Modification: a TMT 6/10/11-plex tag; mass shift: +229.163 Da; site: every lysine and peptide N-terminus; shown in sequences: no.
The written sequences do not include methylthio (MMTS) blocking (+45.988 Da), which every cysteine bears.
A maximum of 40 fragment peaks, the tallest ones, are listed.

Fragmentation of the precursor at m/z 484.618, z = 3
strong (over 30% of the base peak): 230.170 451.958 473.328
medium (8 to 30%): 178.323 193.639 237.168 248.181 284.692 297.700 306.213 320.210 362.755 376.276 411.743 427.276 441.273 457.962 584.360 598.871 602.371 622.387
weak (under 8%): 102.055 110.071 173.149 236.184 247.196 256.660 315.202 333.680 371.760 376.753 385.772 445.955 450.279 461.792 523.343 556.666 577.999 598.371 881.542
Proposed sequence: RIS[+79.9663]AIEPK [near certain, 99%]
Mods: phosphorylation on S3
Calculated monoisotopic mass: 1450.8315 Da
Share of listed intensity explained: 62%
Bonds covered: 5 of 7
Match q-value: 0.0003
Measured neutral mass: 1450.832 Da
Order not shown by the fragments: I2-S3, A4-I5
Fragment assignments: 102.06 is imm E; 193.64 is b1²⁺; 230.17 is intact tag; 237.17 is y2²⁺; 284.69 is b3-H3PO4²⁺; 320.21 is b4-H3PO4²⁺; 333.68 is b3²⁺; 376.28 is y1; 376.75 is b5-H3PO4²⁺; 441.27 is b6-H3PO4²⁺; 451.96 is p-H3PO4³⁺; 473.33 is y2; 584.36 is y3-H2O; 602.37 is y3; 881.54 is b6-H3PO4

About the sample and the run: Sample species: Mus musculus. Recorded for this sample: strain: C57BL/6J; material: quadriceps muscle; extract: TiO2 phosphopeptide enrichment (acetyl-lysine flow-through); sex: male; mixed groups: young, aged, aged + Corylin, pooled reference. Enzyme: trypsin. The instrument in this experiment was Orbitrap Fusion Lumos.